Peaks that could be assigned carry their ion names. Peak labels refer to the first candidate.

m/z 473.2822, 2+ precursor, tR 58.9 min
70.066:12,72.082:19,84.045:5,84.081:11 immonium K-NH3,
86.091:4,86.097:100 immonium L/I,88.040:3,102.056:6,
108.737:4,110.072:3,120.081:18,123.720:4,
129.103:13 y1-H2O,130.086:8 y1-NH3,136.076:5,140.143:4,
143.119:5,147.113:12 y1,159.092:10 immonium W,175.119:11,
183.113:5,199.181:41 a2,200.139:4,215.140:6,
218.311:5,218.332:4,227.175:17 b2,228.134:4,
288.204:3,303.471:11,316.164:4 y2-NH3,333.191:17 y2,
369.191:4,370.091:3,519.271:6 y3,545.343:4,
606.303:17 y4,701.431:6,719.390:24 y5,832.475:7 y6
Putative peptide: LLISWWK (99%)
Intensity explained: 64%

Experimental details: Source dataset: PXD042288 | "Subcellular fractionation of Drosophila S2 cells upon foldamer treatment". Organism(s): Drosophila melanogaster. Recorded for this sample: material: cultured cells; medium: Schneider's Drosophila medium; time: 48 h. The protease used was trypsin. Tandem mass spectra were obtained on Q Exactive HF by means of HCD fragmentation.